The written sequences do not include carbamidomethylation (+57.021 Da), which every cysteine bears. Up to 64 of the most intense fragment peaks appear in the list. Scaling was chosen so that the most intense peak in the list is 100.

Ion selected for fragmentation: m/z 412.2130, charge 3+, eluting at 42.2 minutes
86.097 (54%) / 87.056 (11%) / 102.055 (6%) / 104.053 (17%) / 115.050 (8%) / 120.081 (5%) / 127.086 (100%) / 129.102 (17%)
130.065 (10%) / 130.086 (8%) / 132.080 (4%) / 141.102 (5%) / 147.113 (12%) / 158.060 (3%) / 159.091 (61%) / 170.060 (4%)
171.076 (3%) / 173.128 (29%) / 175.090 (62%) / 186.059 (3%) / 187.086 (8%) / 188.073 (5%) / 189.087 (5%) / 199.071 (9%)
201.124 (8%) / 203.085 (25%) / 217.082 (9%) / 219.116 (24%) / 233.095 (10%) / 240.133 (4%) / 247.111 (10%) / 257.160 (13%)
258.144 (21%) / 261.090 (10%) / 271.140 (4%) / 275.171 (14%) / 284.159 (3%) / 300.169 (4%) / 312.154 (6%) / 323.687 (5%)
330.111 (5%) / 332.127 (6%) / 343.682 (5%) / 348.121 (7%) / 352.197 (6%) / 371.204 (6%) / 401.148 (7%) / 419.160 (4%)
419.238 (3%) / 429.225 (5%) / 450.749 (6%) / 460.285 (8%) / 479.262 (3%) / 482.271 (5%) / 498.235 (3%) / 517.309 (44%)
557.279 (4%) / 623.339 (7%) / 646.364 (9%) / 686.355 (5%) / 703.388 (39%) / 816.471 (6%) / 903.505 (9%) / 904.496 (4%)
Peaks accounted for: y(1) at 147.113, y(2) at 275.171, y(3) at 517.309, y(4) at 703.388, y(4)++ at 352.197, y(5) at 816.471, y(6) at 903.505, b(2) at 203.085, b(3) at 332.127, b(4) at 419.160, y(1)-H2O at 129.102, y(1)-NH3 at 130.086, y(2)-H2O at 257.160, y(2)-NH3 at 258.144, y(4)-NH3 at 686.355, y(4)-NH3++ at 343.682, b(4)-H2O at 401.148, a(2) at 175.090, SI-CO internal at 173.128, ES-CO internal at 189.087, ES-H2O internal at 199.071, SI internal at 201.124, ES internal at 217.082, ME-CO internal at 233.095, ME internal at 261.090, IW internal at 300.169, MES-H2O internal at 330.111, MES internal at 348.121, K[+114.0429]Q internal at 371.204, WK[+114.0429] internal at 429.225, WK[+114.0429]Q internal at 557.279, imm(L/I) at 86.097, imm(E) at 102.055, imm(M) at 104.053, imm(W) at 159.091
Leading candidate: AMESIWK[+114.0429]QK (confidence 99%)
PTMs: a diglycine remnant of ubiquitin on K7 | Monoisotopic mass: 1233.6176 Da | Precursor error: -0.3 ppm | Explained intensity: 67% | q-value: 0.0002 | From protein: Neutrophil cytosol factor 2 (Ncf2, O70145) | Species: Mus musculus | Observed mass: 1233.617 Da | Order taken from the database: A1-M2

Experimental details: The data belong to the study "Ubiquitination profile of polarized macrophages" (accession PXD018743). In terms of species, the sample is from Mus musculus. The study profiles protein ubiquitination in mouse macrophages polarized by different stimuli. Macrophages treated with PBS (control), LPS (pro-inflammatory) or IL-4 (alternative stimulation) were subjected to ubiquitin-remnant (K-ε-GG) peptide enrichment and label-free LC-MS/MS, one run per condition. The sample: material: macrophages; treatment: interleukin-4; extract: K-ε-GG ubiquitin remnant peptide enrichment. Digest: trypsin. Fragment spectra were generated by HCD and measured on Q Exactive.